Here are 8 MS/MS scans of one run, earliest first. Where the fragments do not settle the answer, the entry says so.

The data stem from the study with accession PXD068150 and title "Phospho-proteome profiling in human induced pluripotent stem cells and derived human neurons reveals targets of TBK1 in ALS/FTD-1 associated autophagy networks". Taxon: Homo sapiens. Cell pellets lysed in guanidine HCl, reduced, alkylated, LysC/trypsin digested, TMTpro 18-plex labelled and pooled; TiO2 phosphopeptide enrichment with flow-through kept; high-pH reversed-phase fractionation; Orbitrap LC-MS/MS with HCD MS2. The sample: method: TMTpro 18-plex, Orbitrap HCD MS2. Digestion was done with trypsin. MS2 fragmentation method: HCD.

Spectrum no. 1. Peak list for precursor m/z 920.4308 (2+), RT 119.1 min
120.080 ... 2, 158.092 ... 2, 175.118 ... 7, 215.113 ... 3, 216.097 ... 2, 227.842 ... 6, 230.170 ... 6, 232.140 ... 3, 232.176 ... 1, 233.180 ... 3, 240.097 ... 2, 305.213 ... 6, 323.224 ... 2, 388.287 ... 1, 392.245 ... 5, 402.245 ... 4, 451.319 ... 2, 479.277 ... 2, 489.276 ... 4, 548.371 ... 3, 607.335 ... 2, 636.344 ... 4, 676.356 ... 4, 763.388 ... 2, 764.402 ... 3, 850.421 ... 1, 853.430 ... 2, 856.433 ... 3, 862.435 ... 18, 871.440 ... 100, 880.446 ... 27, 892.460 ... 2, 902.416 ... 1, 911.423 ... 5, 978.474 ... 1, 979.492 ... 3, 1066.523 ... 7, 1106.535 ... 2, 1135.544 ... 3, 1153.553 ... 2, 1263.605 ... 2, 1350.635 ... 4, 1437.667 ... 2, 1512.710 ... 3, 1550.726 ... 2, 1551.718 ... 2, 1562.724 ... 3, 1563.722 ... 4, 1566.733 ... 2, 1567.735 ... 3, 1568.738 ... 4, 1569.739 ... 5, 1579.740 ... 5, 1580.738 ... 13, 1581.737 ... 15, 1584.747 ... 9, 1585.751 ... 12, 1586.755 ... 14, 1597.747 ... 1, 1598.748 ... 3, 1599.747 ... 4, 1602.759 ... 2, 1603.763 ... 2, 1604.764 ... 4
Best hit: (+304.21)-SSQS(+79.97)SSQQFSGIGR [98%]
PTMs: a TMTpro tag on the N-terminus and phosphorylation on S4
Formula: C66[13C]7H120N21[15N]2O30P
Protein: Probable ATP-dependent RNA helicase DDX17 (DDX17, Q92841)
Position in protein: 671-684
Species: Homo sapiens
Annotation: precursor-H3PO4++ at 871.440; y1 at 175.118; y10 at 1066.523; whole tag at 305.213; b1 at 392.245; precursor-H2O++ at 911.423; b4-H3PO4 at 676.356; y5 at 489.276; y13-H3PO4 at 1350.635; y6 at 636.344; y4 at 402.245; y9 at 979.492; y11-H3PO4 at 1135.544; y2 at 232.140; y2-NH3 at 215.113; y7 at 764.402; b3 at 607.335; y1-NH3 at 158.092; y8 at 892.460; imm F at 120.080; b5-H3PO4 at 763.388; b2 at 479.277; b8-H3PO4 at 1106.535; y12-H3PO4 at 1263.605; int(SQ) at 216.097; b7-H3PO4 at 978.474; b6-H3PO4 at 850.421

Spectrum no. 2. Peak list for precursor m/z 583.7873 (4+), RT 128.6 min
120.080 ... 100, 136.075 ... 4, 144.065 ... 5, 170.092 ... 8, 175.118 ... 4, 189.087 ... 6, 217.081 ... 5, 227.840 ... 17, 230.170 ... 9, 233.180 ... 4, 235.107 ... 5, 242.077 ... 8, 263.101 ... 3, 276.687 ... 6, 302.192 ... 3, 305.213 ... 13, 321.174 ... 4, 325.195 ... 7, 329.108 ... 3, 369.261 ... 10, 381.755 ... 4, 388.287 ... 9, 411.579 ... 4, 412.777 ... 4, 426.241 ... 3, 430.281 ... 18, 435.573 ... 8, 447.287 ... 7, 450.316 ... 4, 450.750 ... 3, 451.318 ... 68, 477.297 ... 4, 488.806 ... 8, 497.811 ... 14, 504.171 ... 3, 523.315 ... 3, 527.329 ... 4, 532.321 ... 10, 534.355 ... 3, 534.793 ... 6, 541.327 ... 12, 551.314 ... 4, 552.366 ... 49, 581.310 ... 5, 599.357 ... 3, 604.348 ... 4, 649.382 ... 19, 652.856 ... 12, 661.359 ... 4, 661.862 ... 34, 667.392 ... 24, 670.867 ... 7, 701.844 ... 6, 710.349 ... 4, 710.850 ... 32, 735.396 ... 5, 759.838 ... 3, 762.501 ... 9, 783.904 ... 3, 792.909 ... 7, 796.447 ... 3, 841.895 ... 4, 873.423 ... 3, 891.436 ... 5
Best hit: (+304.21)-K(+304.21)SS(+79.97)TSGS(+79.97)DFDTK(+304.21) [50%] or (+304.21)-K(+304.21)SS(+79.97)TS(+79.97)GSDFDTK(+304.21) [30%] or (+304.21)-K(+304.21)S(+79.97)STSGS(+79.97)DFDTK(+304.21) [5%]
The fragments leave the site open.
Protein: Transcriptional regulator ATRX (ATRX, P46100)
Position in protein: 782-793
Species: Homo sapiens
Annotation, assuming the first: imm F at 120.080; y1 at 451.318; y2 at 552.366; b8-H3PO4++ at 710.850; y3 at 667.392; y3-H2O at 649.382; b4-H3PO4++ at 497.811; whole tag at 305.213; b5-H3PO4++ at 541.327; b1++ at 369.261; b3-H3PO4++ at 447.287; y3-H2O++ at 325.195; int(TS) at 189.087; y2++ at 276.687; b5-H2O++ at 581.310; int(DT) at 217.081; int(DF-CO) at 235.107; b2++ at 412.777; b10-H3PO4++ at 841.895; int(DF) at 263.101; b8++ at 759.838; y2-H2O at 534.355; y4-H2O at 796.447

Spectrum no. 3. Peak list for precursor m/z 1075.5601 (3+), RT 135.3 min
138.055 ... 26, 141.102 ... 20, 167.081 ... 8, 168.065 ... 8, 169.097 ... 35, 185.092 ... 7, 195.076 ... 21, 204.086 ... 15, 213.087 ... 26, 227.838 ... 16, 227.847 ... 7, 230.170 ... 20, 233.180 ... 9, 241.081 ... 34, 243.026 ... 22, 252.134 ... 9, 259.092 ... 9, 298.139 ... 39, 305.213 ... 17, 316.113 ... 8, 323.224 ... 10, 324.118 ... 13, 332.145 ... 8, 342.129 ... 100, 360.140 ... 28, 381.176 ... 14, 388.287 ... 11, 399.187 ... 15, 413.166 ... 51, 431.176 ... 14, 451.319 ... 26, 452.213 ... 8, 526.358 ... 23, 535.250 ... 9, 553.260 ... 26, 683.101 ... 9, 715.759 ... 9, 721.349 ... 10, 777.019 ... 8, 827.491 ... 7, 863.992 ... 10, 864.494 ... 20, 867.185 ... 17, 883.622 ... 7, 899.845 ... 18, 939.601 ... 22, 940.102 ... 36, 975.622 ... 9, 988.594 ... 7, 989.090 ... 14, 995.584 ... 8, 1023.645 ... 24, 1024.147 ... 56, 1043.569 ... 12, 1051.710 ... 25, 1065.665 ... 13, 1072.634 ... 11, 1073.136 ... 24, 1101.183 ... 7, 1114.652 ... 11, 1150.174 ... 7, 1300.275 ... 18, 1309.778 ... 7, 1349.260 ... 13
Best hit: (+42.01)-SETAPAETAT(+79.97)PAPVEK(+304.21)S(+79.97)PAK(+304.21)K(+304.21) [75%] or (+42.01)-SETAPAET(+79.97)ATPAPVEK(+304.21)S(+79.97)PAK(+304.21)K(+304.21) [10%]
The fragments leave the site open.
Protein: Histone H1.5 (H1-5, P16401)
Position in protein: 2-22
Species: Homo sapiens
Annotation, assuming the first: b3-H2O at 342.129; y11-H3PO4++ isotope at 1024.147; b4-H2O at 413.166; int(PAE) at 298.139; y9-H3PO4++ isotope at 940.102; b2-H2O at 241.081; b3 at 360.140; y1 at 451.319; y4 at 1051.710; y11++ isotope at 1073.136; y11-H3PO4++ at 1023.645; y4++ at 526.358; y9-H3PO4++ at 939.601; whole tag at 305.213; int(ETAP) at 399.187; b4 at 431.176; y9++ isotope at 989.090; y11++ at 1072.634; b2 at 259.092; y6-H3PO4++ at 777.019; a3 at 332.145; y9++ at 988.594; y2 at 883.622

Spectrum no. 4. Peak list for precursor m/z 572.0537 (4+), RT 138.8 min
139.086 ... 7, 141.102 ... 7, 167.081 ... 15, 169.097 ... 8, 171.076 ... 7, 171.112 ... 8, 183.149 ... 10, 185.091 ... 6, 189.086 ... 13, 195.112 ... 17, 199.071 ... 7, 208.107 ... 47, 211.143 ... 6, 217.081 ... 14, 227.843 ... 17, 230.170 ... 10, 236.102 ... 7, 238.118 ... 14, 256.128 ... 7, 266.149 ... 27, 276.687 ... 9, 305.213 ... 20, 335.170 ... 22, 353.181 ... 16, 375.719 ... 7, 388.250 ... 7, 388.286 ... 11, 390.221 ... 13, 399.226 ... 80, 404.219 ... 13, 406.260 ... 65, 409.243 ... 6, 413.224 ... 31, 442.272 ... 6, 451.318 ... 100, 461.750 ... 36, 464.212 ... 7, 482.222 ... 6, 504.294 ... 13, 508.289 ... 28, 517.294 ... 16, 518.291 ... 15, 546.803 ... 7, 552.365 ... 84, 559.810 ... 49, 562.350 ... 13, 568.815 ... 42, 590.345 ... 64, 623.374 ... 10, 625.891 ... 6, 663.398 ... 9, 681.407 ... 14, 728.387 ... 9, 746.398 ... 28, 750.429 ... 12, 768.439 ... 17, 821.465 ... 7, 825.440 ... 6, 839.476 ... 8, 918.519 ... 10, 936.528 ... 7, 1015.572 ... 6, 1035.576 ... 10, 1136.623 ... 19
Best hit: (+304.21)-TPSSS(+79.97)PPITPPASETK(+304.21) [70%] or (+304.21)-TPSS(+79.97)SPPITPPASETK(+304.21) [25%]
The fragments leave the site open.
Protein: Denticleless protein homolog (DTL, Q9NZJ0)
Position in protein: 508-523
Species: Homo sapiens
Annotation, assuming the first: y1 at 451.318; y2 at 552.365; b1 at 406.260; b3 at 590.345; y7-H2O++ at 508.289; b5-H3PO4 at 746.398; int(PPA) at 266.149; whole tag at 305.213; y4 at 768.439; int(PP) at 195.112; y7++ at 517.294; int(PPAS) at 353.181; int(PS-H2O) at 167.081; int(PAS-H2O) at 238.118; y3 at 681.407; int(SE) at 217.081; int(SE-CO) at 189.086; a3 at 562.350; y4-H2O at 750.429; int(PI-CO) at 183.149; y6-H2O at 918.519; y3-H2O at 663.398; y2++ at 276.687; y5 at 839.476; int(PA) at 169.097; int(SE-H2O) at 199.071; y4-H2O++ at 375.719; y6 at 936.528; int(PAS) at 256.128; y5-H2O at 821.465; int(PA-CO) at 141.102; int(PS) at 185.091; int(PPASE) at 482.222; int(PPIT) at 409.243; int(PI) at 211.143; y7-H2O at 1015.572

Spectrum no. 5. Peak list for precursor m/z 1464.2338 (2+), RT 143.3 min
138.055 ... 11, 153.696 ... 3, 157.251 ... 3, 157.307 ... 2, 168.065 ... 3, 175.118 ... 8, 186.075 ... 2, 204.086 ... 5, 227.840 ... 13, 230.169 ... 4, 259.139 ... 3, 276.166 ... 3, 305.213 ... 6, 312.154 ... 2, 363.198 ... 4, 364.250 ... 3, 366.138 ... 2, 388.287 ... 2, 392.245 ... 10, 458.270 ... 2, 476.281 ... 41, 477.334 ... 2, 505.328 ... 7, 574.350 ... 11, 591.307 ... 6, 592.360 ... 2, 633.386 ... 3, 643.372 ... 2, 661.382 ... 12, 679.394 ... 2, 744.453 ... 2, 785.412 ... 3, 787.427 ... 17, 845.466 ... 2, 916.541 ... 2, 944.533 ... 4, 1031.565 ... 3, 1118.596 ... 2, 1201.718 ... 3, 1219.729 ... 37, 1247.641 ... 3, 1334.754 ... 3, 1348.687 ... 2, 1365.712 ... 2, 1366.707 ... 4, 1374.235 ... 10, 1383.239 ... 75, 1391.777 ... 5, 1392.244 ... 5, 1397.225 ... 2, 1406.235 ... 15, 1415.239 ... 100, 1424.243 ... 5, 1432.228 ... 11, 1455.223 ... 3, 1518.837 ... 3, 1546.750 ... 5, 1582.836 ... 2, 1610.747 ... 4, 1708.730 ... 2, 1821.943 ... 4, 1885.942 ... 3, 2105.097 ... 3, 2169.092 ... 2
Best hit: (+304.21)-SISS(+79.97)PSVSSETM(+15.99)DK(+304.21)PVDLSTR [65%] or (+304.21)-SISSPS(+79.97)VSSETM(+15.99)DK(+304.21)PVDLSTR [25%]
The fragments leave the site open.
Protein: E3 SUMO-protein ligase RanBP2 (RANBP2, P49792)
Position in protein: 2802-2822
Species: Homo sapiens
Annotation, assuming the first: precursor-H3PO4++ at 1415.239; y4 at 476.281; y8 at 1219.729; y7 at 787.427; b4-H3PO4 at 661.382; precursor-CH4SO++ at 1432.228; b3-H2O at 574.350; b1 at 392.245; y1 at 175.118; b2 at 505.328; whole tag at 305.213; y5 at 591.307; b7-H3PO4 at 944.533; b13-H3PO4 at 1610.747; y14-CH4SO at 1821.943; y3 at 363.198; precursor-H2O++ at 1455.223; y9 at 1334.754; y2 at 276.166; b8-H3PO4 at 1031.565; y17-CH4SO at 2105.097; b10-H3PO4 at 1247.641; y8-H2O at 1201.718; y11-CH4SO at 1518.837; a1 at 364.250; y14 at 1885.942; y2-NH3 at 259.139; b6-H3PO4 at 845.466; b3 at 592.360; y4-H2O at 458.270; b13 at 1708.730; y17 at 2169.092; b9-H3PO4 at 1118.596; y11 at 1582.836; int(PVD) at 312.154; a2 at 477.334; b11-H3PO4 at 1348.687; int(DK(+304.21)PV) at 744.453

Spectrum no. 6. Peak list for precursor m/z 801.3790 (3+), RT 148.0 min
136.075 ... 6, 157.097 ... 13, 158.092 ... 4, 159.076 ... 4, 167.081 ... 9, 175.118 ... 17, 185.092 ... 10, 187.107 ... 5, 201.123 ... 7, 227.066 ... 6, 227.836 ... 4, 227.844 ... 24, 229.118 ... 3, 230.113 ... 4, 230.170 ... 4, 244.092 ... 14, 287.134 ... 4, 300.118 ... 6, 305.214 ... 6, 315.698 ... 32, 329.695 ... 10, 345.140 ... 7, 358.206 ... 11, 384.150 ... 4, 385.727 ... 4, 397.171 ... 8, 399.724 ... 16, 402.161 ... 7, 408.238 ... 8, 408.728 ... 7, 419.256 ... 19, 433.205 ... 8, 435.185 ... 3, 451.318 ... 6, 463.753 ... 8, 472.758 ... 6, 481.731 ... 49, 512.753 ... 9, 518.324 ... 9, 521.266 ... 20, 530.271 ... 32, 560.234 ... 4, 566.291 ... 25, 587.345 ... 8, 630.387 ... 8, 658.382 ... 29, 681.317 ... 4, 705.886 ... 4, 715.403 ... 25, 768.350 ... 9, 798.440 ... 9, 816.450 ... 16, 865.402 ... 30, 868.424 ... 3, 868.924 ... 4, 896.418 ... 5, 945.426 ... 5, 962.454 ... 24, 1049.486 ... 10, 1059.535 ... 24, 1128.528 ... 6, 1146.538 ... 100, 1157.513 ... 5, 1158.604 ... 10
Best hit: (+304.21)-NVS(+79.97)AGTQDVPSPPSDYVER [99%]
PTMs: a TMTpro tag on the N-terminus and phosphorylation on S3
Formula: C93[13C]7H158N25[15N]2O39P
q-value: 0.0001
Protein: Occludin (OCLN, Q16625)
Position in protein: 300-318
Species: Homo sapiens
Annotation: y10 at 1146.538; y8++ at 481.731; y7 at 865.402; b4-H3PO4 at 658.382; b5-H3PO4 at 715.403; y4 at 566.291; y8 at 962.454; b8-H3PO4 at 1059.535; b1 at 419.256; y1 at 175.118; b6-H3PO4 at 816.450; int(QD) at 244.092; int(PS-CO) at 157.097; b9-H3PO4 at 1158.604; int(PS) at 185.092; y9 at 1049.486; int(PS-H2O) at 167.081; y6 at 768.350; b2 at 518.324; y7++ at 433.205; b3-H3PO4 at 587.345; int(PPSD) at 397.171; int(GTQD) at 402.161; int(VE-CO) at 201.123; int(TQD) at 345.140; whole tag at 305.214; y10-H2O at 1128.528; int(PSD) at 300.118; imm Y at 136.075; b8 at 1157.513; y8-NH3 at 945.426; b6-H2O at 896.418; y5 at 681.317; int(PPSDY) at 560.234; y2-NH3 at 287.134; int(TQ) at 230.113; int(GT) at 159.076; y1-NH3 at 158.092; int(VE) at 229.118

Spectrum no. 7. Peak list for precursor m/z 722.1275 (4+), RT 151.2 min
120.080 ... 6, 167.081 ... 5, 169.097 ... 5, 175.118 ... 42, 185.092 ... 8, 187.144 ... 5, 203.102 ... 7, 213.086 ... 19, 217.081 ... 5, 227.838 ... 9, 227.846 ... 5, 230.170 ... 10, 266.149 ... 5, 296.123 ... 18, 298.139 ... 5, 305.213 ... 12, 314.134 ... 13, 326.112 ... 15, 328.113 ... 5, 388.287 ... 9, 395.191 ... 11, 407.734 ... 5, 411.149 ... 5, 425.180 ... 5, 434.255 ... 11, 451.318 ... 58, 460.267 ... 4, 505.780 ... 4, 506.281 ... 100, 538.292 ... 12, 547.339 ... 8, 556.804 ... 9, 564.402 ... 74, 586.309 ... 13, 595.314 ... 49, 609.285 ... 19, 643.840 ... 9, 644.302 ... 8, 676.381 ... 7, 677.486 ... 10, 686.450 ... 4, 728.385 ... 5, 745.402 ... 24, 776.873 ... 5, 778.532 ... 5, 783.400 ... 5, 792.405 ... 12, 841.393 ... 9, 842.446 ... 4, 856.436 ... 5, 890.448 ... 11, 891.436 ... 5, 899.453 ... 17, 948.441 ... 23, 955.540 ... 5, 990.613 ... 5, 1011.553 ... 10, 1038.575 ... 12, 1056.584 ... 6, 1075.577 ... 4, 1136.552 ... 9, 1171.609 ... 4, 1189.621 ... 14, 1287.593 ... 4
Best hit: (+304.21)-RVNSASS(+79.97)SNPPAEVDPDTILK(+304.21) [60%] or (+304.21)-RVNSASSS(+79.97)NPPAEVDPDTILK(+304.21) [25%] or (+304.21)-RVNSAS(+79.97)SSNPPAEVDPDTILK(+304.21) [10%]
The fragments leave the site open.
Protein: Polymerase delta-interacting protein 3 (POLDIP3, Q9BY77)
Position in protein: 380-400
Species: Homo sapiens
Annotation, assuming the first: y2 at 564.402; y1 at 451.318; b9-H3PO4++ at 595.314; b15++ at 948.441; int(PPAEVD) at 609.285; int(PDT-H2O) at 296.123; b15-H3PO4++ at 899.453; b9-H3PO4 at 1189.621; int(PDT) at 314.134; whole tag at 305.213; b13-H3PO4++ at 792.405; b8-H3PO4++ at 538.292; int(PPAE) at 395.191; y3 at 677.486; b13++ at 841.393; b10-H3PO4++ at 643.840; b9++ at 644.302; y4 at 778.532; y6 at 990.613; int(PPA) at 266.149; b12++ at 776.873; int(PAE) at 298.139; int(DPD) at 328.113; b8-H3PO4 at 1075.577; b9 at 1287.593; b6++ at 460.267

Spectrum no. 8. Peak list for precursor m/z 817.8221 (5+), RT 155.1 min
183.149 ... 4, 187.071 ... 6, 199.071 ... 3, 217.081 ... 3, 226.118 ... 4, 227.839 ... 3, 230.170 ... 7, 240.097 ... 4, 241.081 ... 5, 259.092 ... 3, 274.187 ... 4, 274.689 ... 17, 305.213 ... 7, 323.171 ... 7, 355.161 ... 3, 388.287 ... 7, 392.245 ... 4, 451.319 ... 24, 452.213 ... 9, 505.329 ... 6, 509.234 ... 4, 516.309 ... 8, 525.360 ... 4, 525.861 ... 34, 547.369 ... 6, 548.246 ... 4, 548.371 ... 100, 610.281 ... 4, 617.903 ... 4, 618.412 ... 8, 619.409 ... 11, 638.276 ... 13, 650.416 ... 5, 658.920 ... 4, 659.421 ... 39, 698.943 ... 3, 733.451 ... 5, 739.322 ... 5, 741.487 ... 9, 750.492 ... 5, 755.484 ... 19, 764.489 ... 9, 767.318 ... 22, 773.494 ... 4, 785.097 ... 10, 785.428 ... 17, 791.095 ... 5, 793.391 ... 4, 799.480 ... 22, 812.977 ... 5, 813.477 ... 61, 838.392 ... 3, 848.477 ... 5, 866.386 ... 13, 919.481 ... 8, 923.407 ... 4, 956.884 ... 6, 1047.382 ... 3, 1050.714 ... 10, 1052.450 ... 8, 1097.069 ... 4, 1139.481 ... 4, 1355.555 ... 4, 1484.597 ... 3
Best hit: (+304.21)-SILK(+304.21)PST(+79.97)PIPPQEGEEVGESSEEQDNAPK(+304.21) [85%] or (+304.21)-SILK(+304.21)PS(+79.97)TPIPPQEGEEVGESSEEQDNAPK(+304.21) [5%]
The fragments leave the site open.
PTMs: a TMTpro tag on the N-terminus, a TMTpro tag on K4, phosphorylation on T7 and a TMTpro tag on K29
Formula: C155[13C]21H286N37[15N]6O64P
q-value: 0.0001
Protein: Tight junction protein 2 (TJP2, Q9UDY2)
Position in protein: 1048-1076
Species: Homo sapiens
Annotation, assuming the first: y2 at 548.371; b9++ at 813.477; b7-H3PO4++ at 659.421; b4++ at 525.861; y1 at 451.319; y2++ at 274.689; int(PPQEGE) at 638.276; y3 at 619.409; b4 at 1050.714; int(PPQE) at 452.213; b9-H3PO4++ at 764.489; b3 at 618.412; int(PPQ) at 323.171; whole tag at 305.213; int(EG) at 187.071; b2 at 505.329; y5 at 848.477; int(EE-H2O) at 241.081; y4 at 733.451; int(PQ) at 226.118; b6++ at 617.903; int(PPQEG) at 509.234; b1 at 392.245; int(PQE) at 355.161; int(EE) at 259.092; int(ES) at 217.081; int(ES-H2O) at 199.071